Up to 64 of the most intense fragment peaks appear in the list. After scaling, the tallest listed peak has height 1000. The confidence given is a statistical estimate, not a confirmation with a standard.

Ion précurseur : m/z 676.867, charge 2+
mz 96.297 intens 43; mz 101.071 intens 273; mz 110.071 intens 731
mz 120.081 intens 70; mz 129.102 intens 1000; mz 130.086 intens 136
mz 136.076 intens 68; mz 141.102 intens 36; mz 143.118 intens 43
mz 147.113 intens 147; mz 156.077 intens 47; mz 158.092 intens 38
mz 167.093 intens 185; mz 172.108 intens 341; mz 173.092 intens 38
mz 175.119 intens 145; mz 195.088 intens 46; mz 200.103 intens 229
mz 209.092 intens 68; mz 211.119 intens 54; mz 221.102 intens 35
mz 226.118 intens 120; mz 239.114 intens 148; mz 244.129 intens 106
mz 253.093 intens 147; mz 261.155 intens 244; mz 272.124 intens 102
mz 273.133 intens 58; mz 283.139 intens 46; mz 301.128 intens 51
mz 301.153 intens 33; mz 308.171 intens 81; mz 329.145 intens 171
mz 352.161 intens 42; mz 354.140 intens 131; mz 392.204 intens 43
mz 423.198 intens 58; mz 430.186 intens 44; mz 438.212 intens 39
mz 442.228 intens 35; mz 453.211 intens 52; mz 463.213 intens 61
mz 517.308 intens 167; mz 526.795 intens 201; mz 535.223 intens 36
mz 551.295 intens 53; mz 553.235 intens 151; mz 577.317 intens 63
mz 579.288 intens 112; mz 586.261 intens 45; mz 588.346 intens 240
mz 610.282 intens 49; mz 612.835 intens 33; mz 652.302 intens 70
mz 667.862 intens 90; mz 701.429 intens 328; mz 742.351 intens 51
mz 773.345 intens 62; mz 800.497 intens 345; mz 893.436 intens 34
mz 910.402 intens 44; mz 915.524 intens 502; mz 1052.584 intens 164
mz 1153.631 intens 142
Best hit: (+57.02)-AATHDVLAGLTAR
Assignment confidence: 0.80
Alternatives: n/a
Peaks accounted for: y1 175.119; y5 517.308; y6 588.346; y7 701.429; y8 800.497; y9 915.524; y10 1052.584; y10++ 526.795; y11 1153.631; y11++ 577.317; y12++ 612.835; b2 200.103; b3 301.153; b4 438.212; b5 553.235; b6 652.302; y1-NH3 158.092; b3-H2O 283.139; b5-H2O 535.223; a1 101.071; a2 172.108; p-H2O++ 667.862; int AT 173.092; int TH-CO 211.119; int TH-H2O 221.102; int TH 239.114; int HD 253.093; int HDV 352.161; int THD 354.140; int THDV 453.211; immonium H 110.071

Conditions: In terms of species, the sample is from Escherichia coli. enzyme=trypsin. The instrument in this experiment was Q Exactive; ions were fragmented by HCD.